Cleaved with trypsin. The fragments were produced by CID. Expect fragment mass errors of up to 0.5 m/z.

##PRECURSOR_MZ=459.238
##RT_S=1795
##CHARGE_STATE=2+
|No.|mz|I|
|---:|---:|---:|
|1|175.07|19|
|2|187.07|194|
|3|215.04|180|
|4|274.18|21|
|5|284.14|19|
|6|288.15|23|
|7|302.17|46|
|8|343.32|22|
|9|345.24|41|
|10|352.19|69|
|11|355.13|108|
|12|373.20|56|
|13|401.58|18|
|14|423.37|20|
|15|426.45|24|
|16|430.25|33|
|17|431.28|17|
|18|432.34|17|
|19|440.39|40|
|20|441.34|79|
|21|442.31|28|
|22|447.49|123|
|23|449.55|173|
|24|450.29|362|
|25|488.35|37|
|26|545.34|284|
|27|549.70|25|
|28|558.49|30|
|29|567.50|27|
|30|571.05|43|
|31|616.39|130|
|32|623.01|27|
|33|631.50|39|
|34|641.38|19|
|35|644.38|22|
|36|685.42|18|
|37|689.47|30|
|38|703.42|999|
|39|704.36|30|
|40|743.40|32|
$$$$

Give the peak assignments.
703.42 = y7; 450.29 = parent-H2O²⁺; 545.34 = y5; 187.07 = a2; 215.04 = b2; 616.39 = y6; 355.13 = b4-H2O; 352.19 = y7²⁺; 302.17 = b3; 345.24 = a4; 488.35 = y4; 430.25 = b5; 743.40 = b8; 704.36 = y7 13C; 644.38 = b7; 284.14 = b3-H2O; 685.42 = y7-H2O

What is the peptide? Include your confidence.
DVSAGDVVR
P(correct): 0.99
Other contenders: none close

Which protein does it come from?
Mannose-1-phosphate guanylyltransferase (SAMN02745229_02884, A0A1M6A542, Butyrivibrio fibrisolvens), residues 393 to 401.

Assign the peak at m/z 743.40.
m/z 743.40, ion b8, the first 8 residues (DVSAGDVV), charge 1+.

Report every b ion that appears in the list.
b2, b3, b5, b7 and b8.